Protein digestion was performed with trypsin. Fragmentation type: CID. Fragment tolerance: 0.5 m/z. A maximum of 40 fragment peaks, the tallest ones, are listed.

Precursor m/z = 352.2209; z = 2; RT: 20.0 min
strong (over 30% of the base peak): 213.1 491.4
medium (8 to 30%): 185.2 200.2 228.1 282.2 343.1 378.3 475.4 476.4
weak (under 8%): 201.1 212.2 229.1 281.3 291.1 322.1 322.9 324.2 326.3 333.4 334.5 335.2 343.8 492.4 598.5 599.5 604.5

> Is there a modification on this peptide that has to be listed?
None to report.

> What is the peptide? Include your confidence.
VLISSGK
Est. probability: 95%
Competing matches: -

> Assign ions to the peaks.
185.2 = a2 | 213.1 = b2 | 326.3 = b3 | 343.1 = parent-H2O^2+ | 378.3 = y4 | 491.4 = y5 | 492.4 = y5 M+1 | 604.5 = y6

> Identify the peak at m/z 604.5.
What appears at m/z 604.5 is y6, namely the last 6 residues (LISSGK), charge 1+.

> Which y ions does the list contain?
y4, y5 and y6.

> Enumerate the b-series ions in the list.
b2 and b3.

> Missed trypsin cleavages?
No missed cleavages.